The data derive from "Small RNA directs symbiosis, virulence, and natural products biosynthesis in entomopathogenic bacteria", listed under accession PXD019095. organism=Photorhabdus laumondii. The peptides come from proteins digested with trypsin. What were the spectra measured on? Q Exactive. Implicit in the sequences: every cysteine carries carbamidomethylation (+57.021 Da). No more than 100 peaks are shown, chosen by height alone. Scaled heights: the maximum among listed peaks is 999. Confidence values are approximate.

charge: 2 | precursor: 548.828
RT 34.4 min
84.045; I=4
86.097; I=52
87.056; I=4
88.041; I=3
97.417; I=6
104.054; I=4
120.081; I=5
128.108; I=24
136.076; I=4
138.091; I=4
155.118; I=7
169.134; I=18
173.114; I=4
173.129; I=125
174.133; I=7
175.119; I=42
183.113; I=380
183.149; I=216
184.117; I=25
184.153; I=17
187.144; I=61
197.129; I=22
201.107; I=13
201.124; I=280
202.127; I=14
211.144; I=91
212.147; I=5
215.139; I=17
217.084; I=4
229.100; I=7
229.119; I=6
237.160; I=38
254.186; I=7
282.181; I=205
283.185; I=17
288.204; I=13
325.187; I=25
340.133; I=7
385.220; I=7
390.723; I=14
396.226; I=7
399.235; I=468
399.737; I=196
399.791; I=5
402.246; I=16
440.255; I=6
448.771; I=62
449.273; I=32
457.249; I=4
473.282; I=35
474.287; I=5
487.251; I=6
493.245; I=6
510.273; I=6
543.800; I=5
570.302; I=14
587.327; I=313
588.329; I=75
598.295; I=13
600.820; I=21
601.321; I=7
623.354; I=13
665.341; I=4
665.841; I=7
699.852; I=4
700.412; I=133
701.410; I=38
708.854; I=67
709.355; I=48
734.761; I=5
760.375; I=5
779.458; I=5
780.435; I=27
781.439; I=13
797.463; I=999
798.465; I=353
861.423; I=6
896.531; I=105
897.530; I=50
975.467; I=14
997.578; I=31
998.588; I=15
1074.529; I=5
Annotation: 86.097 Imm-L/I, 87.056 Imm-N, 169.134 internal-VP-CO, 173.129 a2, 174.133 a2 M+1, 175.119 y1, 183.113 b2-H2O, 183.149 internal-PI-CO, 184.117 b2-H2O M+1, 184.153 internal-PI-CO M+1, 197.129 internal-VP, 201.124 b2, 202.127 b2 M+1, 211.144 internal-PI, 212.147 internal-PI M+1, 282.181 b3-H2O, 283.185 b3-H2O M+1, 288.204 y2, 325.187 internal-PIN, 385.220 y3-NH3, 390.723 y7-NH3++, 396.226 internal-PINA, 399.235 y7++, 399.737 y7++ M+1, 402.246 y3, 440.255 y8-NH3++, 448.771 y8++, 449.273 y8++ M+1, 473.282 y4, 474.287 y4 M+1, 510.273 internal-PINAN, 570.302 y5-NH3, 587.327 y5, 588.329 y5 M+1, 623.354 internal-PINANI, 700.412 y6, 701.410 y6 M+1, 780.435 y7-NH3, 781.439 y7-NH3 M+1, 797.463 y7, 798.465 y7 M+1, 896.531 y8, 897.530 y8 M+1, 997.578 y9, 998.588 y9 M+1
Candidate: VTVPINANIR
Confidence: confident, 99%
Modified residues: none
Formula: C48H85N15O14
Explained intensity: 91%
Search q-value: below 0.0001
Source protein: Inclusion body protein (GPY51_22950, A0A6L9JX69)
Position in protein: 78-87
Protein's organism: Photorhabdus laumondii